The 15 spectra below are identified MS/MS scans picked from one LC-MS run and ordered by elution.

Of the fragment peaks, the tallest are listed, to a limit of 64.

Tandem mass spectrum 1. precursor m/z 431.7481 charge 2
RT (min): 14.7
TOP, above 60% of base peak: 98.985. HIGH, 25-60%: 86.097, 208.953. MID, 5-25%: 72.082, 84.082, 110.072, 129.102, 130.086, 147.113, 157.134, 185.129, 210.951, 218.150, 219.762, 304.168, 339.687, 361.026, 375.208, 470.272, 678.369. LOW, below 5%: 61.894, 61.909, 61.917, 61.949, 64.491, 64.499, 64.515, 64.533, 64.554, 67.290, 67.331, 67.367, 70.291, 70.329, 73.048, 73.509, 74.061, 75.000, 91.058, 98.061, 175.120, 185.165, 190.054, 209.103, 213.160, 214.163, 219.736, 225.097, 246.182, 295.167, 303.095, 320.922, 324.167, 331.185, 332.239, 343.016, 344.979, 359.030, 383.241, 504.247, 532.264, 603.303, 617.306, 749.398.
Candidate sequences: {"IAAHSHVK": "99%"}
Modified residues: none; Molecular formula: C38H63N13O10; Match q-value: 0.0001; Precursor neutral mass: 861.482 Da
Fragment assignments:
147.113: y1+ +K
246.182: y2+ +V
383.241: y3+ +H
470.272: y4+ +S
304.168: y5++ +H
678.369: y6+ +A
339.687: y6++
749.398: y7+ +A
375.208: y7++
185.129: b2+ +IA
617.306: b6+
129.102: y1-H2O+
130.086: y1-NH3+
295.167: y5-H2O++
157.134: a2+
324.167: int(SHV)
72.082: imm(V)
84.082: imm(K-NH3)
86.097: imm(L/I)
110.072: imm(H)

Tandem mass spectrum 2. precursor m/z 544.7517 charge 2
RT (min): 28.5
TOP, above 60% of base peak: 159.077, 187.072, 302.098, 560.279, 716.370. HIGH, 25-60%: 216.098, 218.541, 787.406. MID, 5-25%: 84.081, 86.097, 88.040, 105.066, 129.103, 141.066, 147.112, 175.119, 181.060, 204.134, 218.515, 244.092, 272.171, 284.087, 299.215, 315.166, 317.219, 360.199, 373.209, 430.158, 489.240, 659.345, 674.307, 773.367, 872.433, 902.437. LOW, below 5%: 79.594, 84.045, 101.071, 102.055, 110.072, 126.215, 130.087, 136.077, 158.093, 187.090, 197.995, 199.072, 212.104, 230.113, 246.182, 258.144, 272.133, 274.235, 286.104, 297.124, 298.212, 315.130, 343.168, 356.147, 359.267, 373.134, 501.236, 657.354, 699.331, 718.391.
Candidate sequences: {"DADAGVAEANR": "99%"}
Modified residues: none; Molecular formula: C42H69N15O19; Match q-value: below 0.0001; Precursor neutral mass: 1087.489 Da
Fragment assignments:
175.119: y1+ +R
360.199: y3+ +AN
489.240: y4+ +E
560.279: y5+ +A
659.345: y6+ +V
716.370: y7+ +G
787.406: y8+ +A
902.437: y9+ +D
187.072: b2+ +DA
302.098: b3+ +D
373.134: b4+ +A
430.158: b5+ +G
158.093: y1-NH3+
272.133: y2-NH3+
284.087: b3-H2O+
88.040: a1+
159.077: a2+
244.092: int(DAG)
315.130: int(EAN)
84.045: imm(E-H2O)
102.055: imm(E)

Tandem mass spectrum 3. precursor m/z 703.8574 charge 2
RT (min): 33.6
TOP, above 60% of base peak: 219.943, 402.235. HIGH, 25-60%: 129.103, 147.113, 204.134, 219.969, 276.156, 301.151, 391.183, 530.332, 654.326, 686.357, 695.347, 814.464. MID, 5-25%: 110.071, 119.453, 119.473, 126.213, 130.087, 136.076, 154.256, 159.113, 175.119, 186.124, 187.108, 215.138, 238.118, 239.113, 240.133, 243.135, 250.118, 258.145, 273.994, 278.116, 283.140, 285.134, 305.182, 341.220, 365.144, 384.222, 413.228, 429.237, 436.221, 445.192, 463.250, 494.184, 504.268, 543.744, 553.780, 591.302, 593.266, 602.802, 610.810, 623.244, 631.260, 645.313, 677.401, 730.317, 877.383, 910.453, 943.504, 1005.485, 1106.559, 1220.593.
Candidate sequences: {"VSNYEHFKPTGK": "99%"}
Modified residues: none; Molecular formula: C64H95N17O19; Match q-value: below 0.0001; Precursor neutral mass: 1405.700 Da
Fragment assignments:
147.113: y1+ +K
204.134: y2+ +G
305.182: y3+ +T
402.235: y4+ +P
530.332: y5+ +K
677.401: y6+ +F
814.464: y7+ +H
943.504: y8+ +E
1106.559: y9+ +Y
553.780: y9++
1220.593: y10+ +N
610.810: y10++
654.326: y11++ +S
187.108: b2+ +VS
301.151: b3+ +N
593.266: b5+ +YE
730.317: b6+ +H
877.383: b7+ +F
1005.485: b8+ +K
129.103: y1-H2O+
130.087: y1-NH3+
186.124: y2-H2O+
384.222: y4-H2O+
463.250: y8-H2O++
645.313: y11-H2O++
283.140: b3-H2O+
159.113: a2+
695.347: p-NH3++
250.118: int(NY-CO)
278.116: int(NY)
285.134: int(HF)
365.144: int(SNY)
413.228: int(HFK)
110.071: imm(H)
136.076: imm(Y)

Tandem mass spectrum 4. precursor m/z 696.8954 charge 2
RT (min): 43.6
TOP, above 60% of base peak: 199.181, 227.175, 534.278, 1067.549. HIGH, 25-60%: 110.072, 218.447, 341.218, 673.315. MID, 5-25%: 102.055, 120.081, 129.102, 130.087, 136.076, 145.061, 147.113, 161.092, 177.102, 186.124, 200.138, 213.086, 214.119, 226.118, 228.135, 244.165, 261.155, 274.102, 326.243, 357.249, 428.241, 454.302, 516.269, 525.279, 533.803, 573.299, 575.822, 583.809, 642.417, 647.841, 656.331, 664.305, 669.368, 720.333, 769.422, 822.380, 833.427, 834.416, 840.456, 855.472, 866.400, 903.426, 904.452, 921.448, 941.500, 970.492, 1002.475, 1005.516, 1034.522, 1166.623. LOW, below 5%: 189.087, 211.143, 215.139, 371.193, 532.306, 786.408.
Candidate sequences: {"IIVPDSVHQASVK": "99%"}
Modified residues: none; Molecular formula: C62H105N17O19; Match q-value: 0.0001; Precursor neutral mass: 1391.776 Da
Fragment assignments:
147.113: y1+ +K
532.306: y5+
669.368: y6+ +H
855.472: y8+ +SV
428.241: y8++
970.492: y9+ +D
1067.549: y10+ +P
534.278: y10++
1166.623: y11+ +V
583.809: y11++
227.175: b2+ +II
326.243: b3+ +V
129.102: y1-H2O+
130.087: y1-NH3+
525.279: y10-H2O++
199.181: a2+
213.086: int(PD)
664.305: int(PDSVHQ)
110.072: imm(H)

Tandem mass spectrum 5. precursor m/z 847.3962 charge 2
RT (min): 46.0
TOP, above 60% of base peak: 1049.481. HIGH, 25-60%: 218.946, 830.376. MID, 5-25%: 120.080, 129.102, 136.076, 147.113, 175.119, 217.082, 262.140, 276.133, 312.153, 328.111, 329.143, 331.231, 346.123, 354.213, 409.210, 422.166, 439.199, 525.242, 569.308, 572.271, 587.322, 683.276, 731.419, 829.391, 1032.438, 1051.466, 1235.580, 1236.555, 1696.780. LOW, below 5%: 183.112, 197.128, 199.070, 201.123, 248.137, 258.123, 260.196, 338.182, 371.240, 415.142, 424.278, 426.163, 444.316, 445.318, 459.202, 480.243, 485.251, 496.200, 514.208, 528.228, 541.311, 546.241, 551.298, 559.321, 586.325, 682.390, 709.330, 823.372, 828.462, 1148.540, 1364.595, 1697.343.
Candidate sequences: {"LSEESVPENSHYFR": "99%"}
Modified residues: none; Molecular formula: C74H108N20O26; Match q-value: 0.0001; Precursor neutral mass: 1692.778 Da
Fragment assignments:
175.119: y1+ +R
485.251: y3+ +YF
709.330: y5+ +SH
823.372: y6+ +N
1049.481: y8+ +PE
525.242: y8++
1148.540: y9+ +V
1235.580: y10+ +S
201.123: b2+ +LS
459.202: b4+ +EE
546.241: b5+ +S
1032.438: y8-NH3+
183.112: b2-H2O+
312.153: b3-H2O+
528.228: b5-H2O+
328.111: int(SEE-H2O)
346.123: int(SEE)
120.080: imm(F)
136.076: imm(Y)

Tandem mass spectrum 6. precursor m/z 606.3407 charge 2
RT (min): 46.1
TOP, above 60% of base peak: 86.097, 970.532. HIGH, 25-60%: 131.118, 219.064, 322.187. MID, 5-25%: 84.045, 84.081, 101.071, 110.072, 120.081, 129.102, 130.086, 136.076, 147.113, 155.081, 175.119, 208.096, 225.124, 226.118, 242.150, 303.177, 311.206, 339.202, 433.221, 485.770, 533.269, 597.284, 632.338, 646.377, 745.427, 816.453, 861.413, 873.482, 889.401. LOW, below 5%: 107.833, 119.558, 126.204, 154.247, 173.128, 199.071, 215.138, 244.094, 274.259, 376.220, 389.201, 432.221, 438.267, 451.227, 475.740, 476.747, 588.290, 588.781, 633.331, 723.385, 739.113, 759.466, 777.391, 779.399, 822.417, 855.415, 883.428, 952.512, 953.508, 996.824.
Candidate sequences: {"LQPGALVTEGAR": "99%"}
Modified residues: none; Molecular formula: C52H90N16O17; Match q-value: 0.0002; Precursor neutral mass: 1210.667 Da
Fragment assignments:
175.119: y1+ +R
303.177: y3+ +GA
432.221: y4+ +E
533.269: y5+ +T
632.338: y6+ +V
745.427: y7+ +L
816.453: y8+ +A
873.482: y9+ +G
970.532: y10+ +P
485.770: y10++
242.150: b2+ +LQ
339.202: b3+ +P
952.512: y10-H2O+
953.508: y10-NH3+
225.124: b2-NH3+
311.206: a3+
155.081: int(PG)
226.118: int(QP)
84.045: imm(E-H2O)
86.097: imm(L/I)
101.071: imm(Q)

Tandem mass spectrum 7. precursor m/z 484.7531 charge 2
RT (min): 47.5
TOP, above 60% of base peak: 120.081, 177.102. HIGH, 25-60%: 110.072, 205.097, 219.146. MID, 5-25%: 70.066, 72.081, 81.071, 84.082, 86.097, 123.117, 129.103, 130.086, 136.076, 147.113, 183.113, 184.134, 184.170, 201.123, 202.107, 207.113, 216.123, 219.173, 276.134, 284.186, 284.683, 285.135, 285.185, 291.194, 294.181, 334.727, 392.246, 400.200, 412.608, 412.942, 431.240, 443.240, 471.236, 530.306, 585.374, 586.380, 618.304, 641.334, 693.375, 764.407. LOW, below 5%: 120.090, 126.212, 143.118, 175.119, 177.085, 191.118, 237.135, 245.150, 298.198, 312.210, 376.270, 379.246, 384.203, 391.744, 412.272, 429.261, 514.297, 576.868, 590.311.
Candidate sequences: {"GFAYVHFK": "99%"}
Modified residues: none; Molecular formula: C49H65N11O10; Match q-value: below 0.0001; Precursor neutral mass: 967.492 Da
Fragment assignments:
147.113: y1+ +K
294.181: y2+ +F
431.240: y3+ +H
530.306: y4+ +V
693.375: y5+ +Y
764.407: y6+ +A
205.097: b2+ +GF
276.134: b3+ +A
129.103: y1-H2O+
130.086: y1-NH3+
177.102: a2+
237.135: int(VH)
285.135: int(HF)
384.203: int(VHF)
400.200: int(YVH)
471.236: int(AYVH)
72.081: imm(V)
84.082: imm(K-NH3)
110.072: imm(H)
120.081: imm(F)
136.076: imm(Y)

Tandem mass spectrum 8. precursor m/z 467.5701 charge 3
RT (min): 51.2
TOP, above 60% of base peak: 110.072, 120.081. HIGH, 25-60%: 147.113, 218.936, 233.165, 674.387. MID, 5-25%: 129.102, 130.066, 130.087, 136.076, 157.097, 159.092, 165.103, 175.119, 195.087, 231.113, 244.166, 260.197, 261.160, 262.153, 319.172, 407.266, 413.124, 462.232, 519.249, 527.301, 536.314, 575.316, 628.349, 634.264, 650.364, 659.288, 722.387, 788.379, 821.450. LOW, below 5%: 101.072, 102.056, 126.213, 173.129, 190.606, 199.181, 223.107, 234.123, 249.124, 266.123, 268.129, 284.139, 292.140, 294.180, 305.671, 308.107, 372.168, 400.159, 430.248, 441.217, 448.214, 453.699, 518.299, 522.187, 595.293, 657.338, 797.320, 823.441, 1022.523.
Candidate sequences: {"SPGHAQTWEFLK": "99%"}
Modified residues: none; Molecular formula: C65H93N17O18; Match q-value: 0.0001; Precursor neutral mass: 1399.688 Da
Fragment assignments:
147.113: y1+ +K
260.197: y2+ +L
407.266: y3+ +F
536.314: y4+ +E
722.387: y5+ +W
823.441: y6+ +T
1022.523: y8+ +AQ
657.338: y11++ +PGH
129.102: y1-H2O+
130.087: y1-NH3+
518.299: y4-H2O+
157.097: a2+
266.123: int(GHA)
292.140: int(PGH)
101.072: imm(Q)
102.056: imm(E)
110.072: imm(H)
120.081: imm(F)
159.092: imm(W)

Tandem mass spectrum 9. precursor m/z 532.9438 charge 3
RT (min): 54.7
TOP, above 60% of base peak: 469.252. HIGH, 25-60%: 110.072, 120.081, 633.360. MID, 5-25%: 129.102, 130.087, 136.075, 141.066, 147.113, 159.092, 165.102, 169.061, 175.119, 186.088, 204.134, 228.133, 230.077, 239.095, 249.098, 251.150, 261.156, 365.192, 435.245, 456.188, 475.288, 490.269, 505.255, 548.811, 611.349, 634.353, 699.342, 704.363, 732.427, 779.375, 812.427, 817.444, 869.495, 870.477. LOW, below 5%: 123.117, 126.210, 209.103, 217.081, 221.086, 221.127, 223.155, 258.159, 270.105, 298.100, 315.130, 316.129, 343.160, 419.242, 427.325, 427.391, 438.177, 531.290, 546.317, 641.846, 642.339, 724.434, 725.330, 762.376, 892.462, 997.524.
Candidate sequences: {"ANEWVQHVSATLGGK": "99%"}
Modified residues: none; Molecular formula: C70H109N21O22; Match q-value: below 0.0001; Precursor neutral mass: 1595.810 Da
Fragment assignments:
147.113: y1+ +K
204.134: y2+ +G
261.156: y3+ +G
475.288: y5+ +TL
546.317: y6+ +A
633.360: y7+ +S
732.427: y8+ +V
869.495: y9+ +H
435.245: y9++
548.811: y11++ +VQ
641.846: y12++ +W
186.088: b2+ +AN
315.130: b3+ +E
129.102: y1-H2O+
130.087: y1-NH3+
490.269: y10-H2O++
169.061: b2-NH3+
298.100: b3-NH3+
228.133: int(VQ)
316.129: int(EW)
365.192: int(VQH)
110.072: imm(H)
159.092: imm(W)

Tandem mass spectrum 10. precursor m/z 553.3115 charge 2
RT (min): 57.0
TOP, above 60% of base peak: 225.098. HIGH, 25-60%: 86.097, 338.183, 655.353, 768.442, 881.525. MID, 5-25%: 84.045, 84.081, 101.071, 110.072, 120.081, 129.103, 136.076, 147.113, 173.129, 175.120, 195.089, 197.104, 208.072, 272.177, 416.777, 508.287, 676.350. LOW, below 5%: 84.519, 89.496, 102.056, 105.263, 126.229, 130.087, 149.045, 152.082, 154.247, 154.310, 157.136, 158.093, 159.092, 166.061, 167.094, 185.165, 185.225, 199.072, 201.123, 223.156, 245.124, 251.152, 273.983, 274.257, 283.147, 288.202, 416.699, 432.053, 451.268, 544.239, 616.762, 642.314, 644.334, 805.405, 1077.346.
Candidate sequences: {"SHLLFFVSR": "99%"}
Modified residues: none; Molecular formula: C53H80N14O12; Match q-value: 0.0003; Precursor neutral mass: 1104.608 Da
Fragment assignments:
175.120: y1+ +R
508.287: y4+ +FVS
655.353: y5+ +F
768.442: y6+ +L
881.525: y7+ +L
225.098: b2+ +SH
338.183: b3+ +L
451.268: b4+ +L
158.093: y1-NH3+
245.124: y2-NH3+
197.104: a2+
223.156: int(HL-CO)
251.152: int(HL)
86.097: imm(L/I)
110.072: imm(H)
120.081: imm(F)

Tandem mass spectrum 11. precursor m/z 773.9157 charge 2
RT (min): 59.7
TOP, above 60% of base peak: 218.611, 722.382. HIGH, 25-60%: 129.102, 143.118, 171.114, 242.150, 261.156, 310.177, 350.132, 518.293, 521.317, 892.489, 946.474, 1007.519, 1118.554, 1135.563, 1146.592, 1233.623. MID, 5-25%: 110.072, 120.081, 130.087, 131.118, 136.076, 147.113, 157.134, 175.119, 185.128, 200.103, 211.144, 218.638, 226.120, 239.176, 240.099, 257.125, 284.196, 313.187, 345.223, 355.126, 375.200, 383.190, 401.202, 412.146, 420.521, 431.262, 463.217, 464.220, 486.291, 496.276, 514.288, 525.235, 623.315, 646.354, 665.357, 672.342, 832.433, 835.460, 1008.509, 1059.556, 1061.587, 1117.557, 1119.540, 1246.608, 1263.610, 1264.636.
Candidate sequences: {"GIIQQDGLGFSGLNK": "99%"}
Modified residues: none; Molecular formula: C68H111N19O22; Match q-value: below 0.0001; Precursor neutral mass: 1545.817 Da
Fragment assignments:
147.113: y1+ +K
261.156: y2+ +N
431.262: y4+ +GL
518.293: y5+ +S
665.357: y6+ +F
722.382: y7+ +G
835.460: y8+ +L
892.489: y9+ +G
1007.519: y10+ +D
1135.563: y11+ +Q
171.114: b2+ +GI
284.196: b3+ +I
129.102: y1-H2O+
130.087: y1-NH3+
1117.557: y11-H2O+
1118.554: y11-NH3+
1246.608: y12-NH3+
623.315: y12-H2O++
143.118: a2+
120.081: imm(F)
Likely interfering peptide: IAQSSINWSALAER/2 at m/z 773.41, with y1+ 175.119, b2+ 185.128, b3+ 313.187, y3+ 375.200, y6+ 646.354, y7+ 832.433, y8+ 946.474, y9+ 1059.556, y10+ 1146.592, y11+ 1233.623

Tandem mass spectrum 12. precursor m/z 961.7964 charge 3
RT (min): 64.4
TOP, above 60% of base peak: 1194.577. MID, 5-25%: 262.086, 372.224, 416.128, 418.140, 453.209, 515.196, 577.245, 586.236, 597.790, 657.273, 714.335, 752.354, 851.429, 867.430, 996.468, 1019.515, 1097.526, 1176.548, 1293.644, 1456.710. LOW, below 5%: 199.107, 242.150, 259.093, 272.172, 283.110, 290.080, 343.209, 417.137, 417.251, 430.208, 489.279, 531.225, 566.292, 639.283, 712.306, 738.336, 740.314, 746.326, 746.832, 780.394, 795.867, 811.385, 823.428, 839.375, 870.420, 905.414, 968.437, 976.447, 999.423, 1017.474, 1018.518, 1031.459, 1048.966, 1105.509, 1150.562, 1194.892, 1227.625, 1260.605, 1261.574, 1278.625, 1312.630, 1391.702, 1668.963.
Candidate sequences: {"LSHDLGEVPAFNM[+15.9949]YVPTESGYASNLR": "99%"}
Modified residues: oxidation on M13; Molecular formula: C127H191N33O42S; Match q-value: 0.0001; Precursor neutral mass: 2882.367 Da
Fragment assignments:
489.279: y4+
780.394: y7+ +GYA
867.430: y8+ +S
996.468: y9+ +E
1097.526: y10+ +T
1194.577: y11+ +P
597.790: y11++
1293.644: y12+ +V
1456.710: y13+ +Y
968.437: y17++
453.209: b4+
566.292: b5+ +L
752.354: b7+ +GE
851.429: b8+ +V
1019.515: b10+ +PA
714.335: b13++ +FNM[+15.9949]
795.867: b14++ +Y
1176.548: y11-H2O+
823.428: a8+
199.107: int(PT)
262.086: int(NM[+15.9949])
430.208: int(PAFN)
577.245: int(PAFNM[+15.9949])

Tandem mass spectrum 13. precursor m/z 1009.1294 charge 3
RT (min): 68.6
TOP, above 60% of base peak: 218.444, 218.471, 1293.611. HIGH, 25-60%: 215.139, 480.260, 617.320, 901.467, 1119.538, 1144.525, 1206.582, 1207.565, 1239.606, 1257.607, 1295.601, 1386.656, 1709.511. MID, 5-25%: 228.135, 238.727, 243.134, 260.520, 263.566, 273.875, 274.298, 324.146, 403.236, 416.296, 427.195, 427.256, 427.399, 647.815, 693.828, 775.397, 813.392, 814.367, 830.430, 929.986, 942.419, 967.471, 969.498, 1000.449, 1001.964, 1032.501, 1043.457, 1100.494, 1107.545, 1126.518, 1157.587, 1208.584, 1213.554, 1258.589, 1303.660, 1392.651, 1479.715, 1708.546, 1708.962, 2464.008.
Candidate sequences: {"LEGFTQHETTLEC[+57.0215]SVSSSMANVHWFK": "99%"}
Modified residues: carbamidomethylation on C13; Molecular formula: C132H197N35O43S2; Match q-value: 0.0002; Precursor neutral mass: 3024.366 Da
Fragment assignments:
480.260: y3+ +WFK
617.320: y4+ +H
830.430: y6+ +NV
901.467: y7+ +A
1032.501: y8+ +M
1119.538: y9+ +S
1206.582: y10+ +S
1293.611: y11+ +S
1392.651: y12+ +V
1479.715: y13+ +S
243.134: b2+ +LE
813.392: b7+
942.419: b8+ +E
1144.525: b10+ +TT
1257.607: b11+ +L
1386.656: b12+ +E
693.828: b12++
1126.518: b10-H2O+
1239.606: b11-H2O+
215.139: a2+
324.146: int(HW)

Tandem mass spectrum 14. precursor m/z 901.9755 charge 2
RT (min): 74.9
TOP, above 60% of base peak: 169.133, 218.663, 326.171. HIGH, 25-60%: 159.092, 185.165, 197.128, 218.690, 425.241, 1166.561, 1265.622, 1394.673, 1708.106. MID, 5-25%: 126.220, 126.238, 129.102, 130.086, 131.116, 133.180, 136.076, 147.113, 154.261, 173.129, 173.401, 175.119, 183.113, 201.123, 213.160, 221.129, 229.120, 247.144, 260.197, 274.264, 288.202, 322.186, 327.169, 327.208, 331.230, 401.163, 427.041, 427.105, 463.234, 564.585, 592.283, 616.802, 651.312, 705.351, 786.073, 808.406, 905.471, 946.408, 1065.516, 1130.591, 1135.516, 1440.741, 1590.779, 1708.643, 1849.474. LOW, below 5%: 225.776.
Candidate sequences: {"IVPVEVTC[+57.0215]SLLENAMK": "99%"}
Modified residues: carbamidomethylation on C8; Molecular formula: C78H135N19O25S2; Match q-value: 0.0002; Precursor neutral mass: 1801.936 Da
Fragment assignments:
147.113: y1+ +K
463.234: y4+ +NAM
592.283: y5+ +E
705.351: y6+ +L
905.471: y8+ +SL
1065.516: y9+ +C[+57.0215]
1166.561: y10+ +T
1265.622: y11+ +V
1394.673: y12+ +E
1590.779: y14+ +PV
213.160: b2+ +IV
129.102: y1-H2O+
130.086: y1-NH3+
185.165: a2+
326.171: int(PVE)
425.241: int(VPVE)

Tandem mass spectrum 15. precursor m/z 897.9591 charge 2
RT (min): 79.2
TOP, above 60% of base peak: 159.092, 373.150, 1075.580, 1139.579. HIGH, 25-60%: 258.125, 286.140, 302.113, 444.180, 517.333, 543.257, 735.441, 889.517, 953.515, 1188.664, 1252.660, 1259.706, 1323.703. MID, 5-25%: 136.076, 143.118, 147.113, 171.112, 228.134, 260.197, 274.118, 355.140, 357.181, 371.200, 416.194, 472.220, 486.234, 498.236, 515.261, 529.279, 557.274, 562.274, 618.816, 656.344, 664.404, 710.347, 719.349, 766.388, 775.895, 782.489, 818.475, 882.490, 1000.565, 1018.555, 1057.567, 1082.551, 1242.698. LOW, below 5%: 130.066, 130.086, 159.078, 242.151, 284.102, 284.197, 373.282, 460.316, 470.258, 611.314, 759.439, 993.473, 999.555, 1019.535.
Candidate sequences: {"VADWALGEAM[+15.9949]AFGSLLK": "99%"}
Modified residues: oxidation on M10; Molecular formula: C82H127N19O24S; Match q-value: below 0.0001; Precursor neutral mass: 1793.904 Da
Fragment assignments:
147.113: y1+ +K
260.197: y2+ +L
373.282: y3+ +L
460.316: y4+ +S
517.333: y5+ +G
664.404: y6+ +F
735.441: y7+ +A
953.515: y9+ +AM[+15.9949]
1082.551: y10+ +E
1139.579: y11+ +G
1252.660: y12+ +L
1323.703: y13+ +A
171.112: b2+ +VA
286.140: b3+ +D
472.220: b4+ +W
543.257: b5+ +A
656.344: b6+ +L
130.086: y1-NH3+
818.475: y8-CH4SO+
889.517: y9-CH4SO+
1018.555: y10-CH4SO+
1075.580: y11-CH4SO+
1188.664: y12-CH4SO+
1259.706: y13-CH4SO+
143.118: a2+
515.261: a5+
242.151: int(ALG)
258.125: int(WA)
274.118: int(DW-CO)
302.113: int(DW)
373.150: int(ADW)
486.234: int(DWAL)
159.092: imm(W)

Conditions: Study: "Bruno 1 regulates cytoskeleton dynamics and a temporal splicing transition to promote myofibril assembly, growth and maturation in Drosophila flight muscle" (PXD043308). Source species: Drosophila melanogaster. Sample conditions: material: flight muscle. Digestion: trypsin. The measurements used Q Exactive HF as the mass spectrometer and HCD for fragmentation.